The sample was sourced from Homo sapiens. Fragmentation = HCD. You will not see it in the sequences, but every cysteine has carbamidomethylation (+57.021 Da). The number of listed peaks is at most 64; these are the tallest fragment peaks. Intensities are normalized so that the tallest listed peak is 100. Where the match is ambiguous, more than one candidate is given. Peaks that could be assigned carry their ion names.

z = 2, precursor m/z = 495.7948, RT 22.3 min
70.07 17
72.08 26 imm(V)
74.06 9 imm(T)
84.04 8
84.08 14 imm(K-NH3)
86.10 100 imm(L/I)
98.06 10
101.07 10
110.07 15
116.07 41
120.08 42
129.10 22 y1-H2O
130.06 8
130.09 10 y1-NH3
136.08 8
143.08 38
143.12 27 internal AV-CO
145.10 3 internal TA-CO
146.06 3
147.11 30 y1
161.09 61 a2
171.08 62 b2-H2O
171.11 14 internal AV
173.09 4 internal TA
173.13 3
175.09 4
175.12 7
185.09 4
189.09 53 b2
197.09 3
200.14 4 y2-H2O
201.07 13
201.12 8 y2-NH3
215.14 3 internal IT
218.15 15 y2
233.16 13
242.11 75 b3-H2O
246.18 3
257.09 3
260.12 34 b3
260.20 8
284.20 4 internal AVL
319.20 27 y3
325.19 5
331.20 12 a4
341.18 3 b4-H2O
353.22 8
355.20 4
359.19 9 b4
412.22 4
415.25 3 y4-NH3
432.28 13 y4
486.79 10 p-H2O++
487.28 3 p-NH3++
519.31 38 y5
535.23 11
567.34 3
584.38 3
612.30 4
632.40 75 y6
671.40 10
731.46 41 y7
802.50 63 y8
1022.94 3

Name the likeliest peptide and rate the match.
1) STAVLSITAK (0.99)

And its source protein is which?
26S proteasome non-ATPase regulatory subunit 1 (PSMD1, Q99460), residues 829 to 838.

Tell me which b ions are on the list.
b2, b3 and b4.